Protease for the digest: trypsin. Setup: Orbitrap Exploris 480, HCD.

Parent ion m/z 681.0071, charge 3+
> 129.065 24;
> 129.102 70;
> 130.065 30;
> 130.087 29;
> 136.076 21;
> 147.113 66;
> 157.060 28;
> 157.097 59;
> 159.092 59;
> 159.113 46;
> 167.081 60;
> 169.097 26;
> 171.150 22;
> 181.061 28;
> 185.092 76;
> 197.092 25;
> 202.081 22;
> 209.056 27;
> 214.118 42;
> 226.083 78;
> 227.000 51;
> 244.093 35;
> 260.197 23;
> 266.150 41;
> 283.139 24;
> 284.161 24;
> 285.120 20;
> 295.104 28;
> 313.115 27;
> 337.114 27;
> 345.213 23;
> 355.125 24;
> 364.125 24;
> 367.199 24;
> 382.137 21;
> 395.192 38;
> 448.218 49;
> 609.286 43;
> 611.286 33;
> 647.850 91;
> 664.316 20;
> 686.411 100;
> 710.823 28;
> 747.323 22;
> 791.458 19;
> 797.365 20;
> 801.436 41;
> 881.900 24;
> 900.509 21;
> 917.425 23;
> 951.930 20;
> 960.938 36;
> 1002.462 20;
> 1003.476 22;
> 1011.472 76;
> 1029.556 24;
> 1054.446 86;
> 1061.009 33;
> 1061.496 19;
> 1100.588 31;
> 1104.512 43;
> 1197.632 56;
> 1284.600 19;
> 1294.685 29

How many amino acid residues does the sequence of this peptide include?
Residues: 20.

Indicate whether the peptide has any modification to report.
None.

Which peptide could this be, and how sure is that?
VNSASSSNPPAEVDPDTILK
Posterior probability: 0.99

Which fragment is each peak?
129.102 y1-H2O | 130.087 y1-NH3 | 147.113 y1 | 197.092 b2-NH3 | 214.118 b2 | 260.197 y2 | 266.150 int PPA | 283.139 b3-H2O | 395.192 int PPAE | 609.286 int PPAEVD | 647.850 y12²⁺ | 686.411 y6 | 747.323 b8 | 801.436 y7 | 900.509 y8 | 1029.556 y9 | 1100.588 y10 | 1197.632 y11 | 1294.685 y12
Probable second peptide in the scan: ENSSPSVTSANLDHTKPC[Carbamidomethyl]WYWDK (4+, m/z 681.31): 244.093 b2 | 448.218 y3 | 611.286 y4 | 797.365 y5 | 1054.446 y7